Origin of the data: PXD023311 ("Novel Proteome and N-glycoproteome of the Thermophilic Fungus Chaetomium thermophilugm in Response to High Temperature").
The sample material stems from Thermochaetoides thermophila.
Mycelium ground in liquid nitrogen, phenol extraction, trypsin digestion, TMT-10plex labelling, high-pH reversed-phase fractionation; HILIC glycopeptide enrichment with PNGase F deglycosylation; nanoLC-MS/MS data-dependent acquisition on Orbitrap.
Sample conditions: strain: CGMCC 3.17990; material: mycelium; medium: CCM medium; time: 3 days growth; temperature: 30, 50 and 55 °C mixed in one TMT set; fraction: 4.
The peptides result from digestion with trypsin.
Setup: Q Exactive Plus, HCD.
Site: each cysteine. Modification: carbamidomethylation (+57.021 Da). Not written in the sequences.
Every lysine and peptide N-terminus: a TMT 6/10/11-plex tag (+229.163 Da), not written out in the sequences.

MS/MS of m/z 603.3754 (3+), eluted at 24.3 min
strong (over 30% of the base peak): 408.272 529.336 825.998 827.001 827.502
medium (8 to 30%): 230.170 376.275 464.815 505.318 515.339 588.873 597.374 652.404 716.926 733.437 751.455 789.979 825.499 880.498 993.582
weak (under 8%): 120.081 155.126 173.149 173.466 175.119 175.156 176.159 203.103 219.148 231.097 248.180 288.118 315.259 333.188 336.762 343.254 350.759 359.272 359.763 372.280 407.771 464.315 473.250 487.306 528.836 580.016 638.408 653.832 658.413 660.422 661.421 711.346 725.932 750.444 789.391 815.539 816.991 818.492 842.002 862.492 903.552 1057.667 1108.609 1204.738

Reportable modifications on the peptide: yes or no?
The answer is no.

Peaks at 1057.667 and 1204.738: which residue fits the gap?
They sit 147.071 apart, and that matches phenylalanine (F) (residue mass 147.068).

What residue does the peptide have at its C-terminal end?
Lysine, symbol K.

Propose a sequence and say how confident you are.
  LKDIEFVEK (confidence 99%)

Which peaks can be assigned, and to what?
408.272 [b3^2+] | 529.336 [b5^2+] | 505.318 [y2] | 230.170 [cleaved tag] | 751.455 [y4] | 376.275 [y1] | 993.582 [y6] | 464.815 [b4^2+] | 652.404 [b7^2+] | 880.498 [y5] | 597.374 [precursor-18^3+] | 716.926 [b8^2+] | 733.437 [y8^2+] | 343.254 [b1] | 350.759 [b2^2+] | 815.539 [b3] | 1057.667 [b5] | 120.081 [imm F] | 315.259 [a1] | 1108.609 [y7] | 1204.738 [b6] | 487.306 [y2-18] | 862.492 [y5-18]

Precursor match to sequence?
Theoretical m/z = 603.3761, thus error = -1.1 ppm.

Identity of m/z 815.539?
The ion b3 gives the peak at m/z 815.539; it corresponds to the first 3 residues (LKD), charge 1+.